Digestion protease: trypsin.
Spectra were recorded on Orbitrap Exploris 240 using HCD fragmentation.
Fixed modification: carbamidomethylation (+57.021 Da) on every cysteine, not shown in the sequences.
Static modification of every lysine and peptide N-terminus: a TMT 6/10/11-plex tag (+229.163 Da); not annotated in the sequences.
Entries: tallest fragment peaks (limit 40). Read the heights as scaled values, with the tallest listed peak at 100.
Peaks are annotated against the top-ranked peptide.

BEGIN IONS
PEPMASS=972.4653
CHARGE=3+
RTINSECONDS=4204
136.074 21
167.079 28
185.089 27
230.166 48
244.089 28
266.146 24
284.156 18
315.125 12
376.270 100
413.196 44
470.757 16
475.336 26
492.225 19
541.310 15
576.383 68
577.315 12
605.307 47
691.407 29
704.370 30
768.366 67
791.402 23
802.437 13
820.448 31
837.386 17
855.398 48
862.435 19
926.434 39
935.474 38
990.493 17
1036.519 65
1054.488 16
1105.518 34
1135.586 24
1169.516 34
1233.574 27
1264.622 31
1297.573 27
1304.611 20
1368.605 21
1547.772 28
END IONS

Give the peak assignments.
y1 +K (376.27), y2 +V (475.34), y3 +T (576.38), y4 +D (691.41), y5 +E (820.45), y6 +D (935.47), y7 +T (1036.52), y8 +V (1135.59), y9 +E (1264.62), y12 +PSV (1547.77), b2 +DM(+15.99) (492.23), b3 +L (605.31), b4 +Y (768.37), b5 +S (855.40), b6 +A (926.43), b7 +Q (1054.49), b8 +D (1169.52), b9 +Q (1297.57), b10 +A (1368.61), y5-H2O (802.44), b3-CH4SO (541.31), b4-CH4SO (704.37), b5-CH4SO (791.40), b5-H2O (837.39), b6-CH4SO (862.44), b7-CH4SO (990.49), b8-CH4SO (1105.52), b9-CH4SO (1233.57), b10-CH4SO (1304.61), a3 (577.32), int(PS-H2O) (167.08), int(PS) (185.09), int(QD) (244.09), int(PSV-H2O) (266.15), int(PSV) (284.16), int(AQD) (315.13), int(PSVE) (413.20), Y immonium (136.07), tag ion (230.17)

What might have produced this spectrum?
DM(+15.99)LYSAQDQAPSVEVTDEDTVK
Reliability: 99%
Other possibilities: n/a